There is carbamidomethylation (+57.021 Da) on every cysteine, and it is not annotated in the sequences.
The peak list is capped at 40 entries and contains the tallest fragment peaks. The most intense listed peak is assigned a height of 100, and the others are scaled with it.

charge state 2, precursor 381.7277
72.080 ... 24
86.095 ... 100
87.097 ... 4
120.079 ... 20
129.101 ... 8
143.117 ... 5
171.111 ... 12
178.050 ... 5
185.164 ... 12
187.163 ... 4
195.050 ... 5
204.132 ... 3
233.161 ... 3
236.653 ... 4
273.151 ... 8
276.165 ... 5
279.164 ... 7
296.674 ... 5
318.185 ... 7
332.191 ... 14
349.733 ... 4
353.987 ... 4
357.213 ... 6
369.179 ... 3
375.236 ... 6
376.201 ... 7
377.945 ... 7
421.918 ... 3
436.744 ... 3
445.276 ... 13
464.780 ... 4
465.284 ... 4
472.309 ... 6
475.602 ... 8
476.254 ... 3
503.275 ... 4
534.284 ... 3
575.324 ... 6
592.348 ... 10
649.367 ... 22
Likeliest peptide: LGFIGAGK - confident, 98%
Modified residues: none | Formula: C36H59N9O9 | Calculated monoisotopic mass: 761.4436 Da | Error: -3.6 ppm | Intensity explained: 60% | Cleavages seen: 5 of 7 | Precursor neutral mass: 761.441 Da | Order not shown by the fragments: G5-A6, G7-K8
Fragment assignments:
- 86.095: imm L/I
- 649.367: y7
- 120.079: imm F
- 332.191: y4
- 445.276: y5
- 171.111: b2
- 592.348: y6
- 129.101: y1-H2O
- 318.185: b3
- 575.324: y6-NH3
- 296.674: y6 2+
- 143.117: a2
- 87.097: imm L/I M+1
- 204.132: y2

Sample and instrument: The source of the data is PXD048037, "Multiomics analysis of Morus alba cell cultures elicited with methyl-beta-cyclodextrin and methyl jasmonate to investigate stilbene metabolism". Species of origin: Morus alba. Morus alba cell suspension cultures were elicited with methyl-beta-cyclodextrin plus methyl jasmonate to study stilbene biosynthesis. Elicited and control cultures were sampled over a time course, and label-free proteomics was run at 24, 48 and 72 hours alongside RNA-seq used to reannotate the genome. Conditions of this sample: material: suspension culture cells; extract: total protein, phenol extraction, tryptic digest. The protease here was trypsin. These are CID spectra acquired on 6550 iFunnel Q-TOF LC/MS.